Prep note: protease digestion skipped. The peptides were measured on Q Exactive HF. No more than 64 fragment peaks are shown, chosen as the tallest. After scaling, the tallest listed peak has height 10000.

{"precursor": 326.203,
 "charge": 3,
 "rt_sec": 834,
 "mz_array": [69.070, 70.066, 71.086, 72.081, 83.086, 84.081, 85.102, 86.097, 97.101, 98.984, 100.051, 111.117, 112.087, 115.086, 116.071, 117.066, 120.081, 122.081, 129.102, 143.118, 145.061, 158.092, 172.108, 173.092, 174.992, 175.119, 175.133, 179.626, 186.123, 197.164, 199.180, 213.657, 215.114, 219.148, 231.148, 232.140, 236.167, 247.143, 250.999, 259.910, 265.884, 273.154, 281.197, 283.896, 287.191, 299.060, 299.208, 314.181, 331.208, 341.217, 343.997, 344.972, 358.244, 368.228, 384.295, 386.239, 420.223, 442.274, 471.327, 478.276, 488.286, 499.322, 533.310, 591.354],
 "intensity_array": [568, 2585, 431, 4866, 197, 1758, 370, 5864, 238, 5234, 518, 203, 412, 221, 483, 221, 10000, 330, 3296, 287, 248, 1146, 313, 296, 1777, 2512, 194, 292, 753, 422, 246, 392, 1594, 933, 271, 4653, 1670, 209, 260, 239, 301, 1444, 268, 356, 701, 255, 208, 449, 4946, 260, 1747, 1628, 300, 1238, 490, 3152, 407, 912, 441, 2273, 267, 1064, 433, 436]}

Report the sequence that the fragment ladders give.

The neutral mass calculated from the precursor m/z 326.203 and charge 3+ is 975.587 Da.

Start at 19.018 (water plus a proton) and follow the y series from the C-terminus:
y1 175.119: +156.101 = R
y2 232.140: +57.021 = G
y3 331.208: +99.068 = V
y4 478.276: +147.068 = F
y5 591.354: +113.078 = L/I
From the last y ion up to MH+: 385.24 = a gap of unknown composition

Here is the b series, read from the N-terminus and starting from a proton (1.007):
b2 145.061: +144.054 = a gap consistent with G + S
b3 273.154: +128.093 = K
b4 386.239: +113.085 = L/I
b5 499.322: +113.083 = L/I

Sequence with mass gaps: (144.054 Da)KLLFVGR. Leu and Ile weigh the same, so both are written L.

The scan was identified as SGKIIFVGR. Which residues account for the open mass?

Gap 144.054 -> SG (144.053)
Its calculated mass is 975.587 Da, and the precursor gives 975.587.

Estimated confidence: 99%
Peak annotations: 72.081 -> immonium V, 84.081 -> immonium K-NH3, 86.097 -> immonium L/I, 112.087 -> immonium R-NH3, 117.066 -> a2, 120.081 -> immonium F, 145.061 -> b2, 158.092 -> y1-NH3, 175.119 -> y1, 186.123 -> int. GK, 215.114 -> y2-NH3, 219.148 -> int. FV-CO, 232.140 -> y2, 247.143 -> int. FV, 273.154 -> b3, 299.208 -> int. GKI, 314.181 -> y3-NH3, 331.208 -> y3, 358.244 -> a4, 368.228 -> b4-H2O, 386.239 -> b4, 471.327 -> a5, 478.276 -> y4, 499.322 -> b5, 591.354 -> y5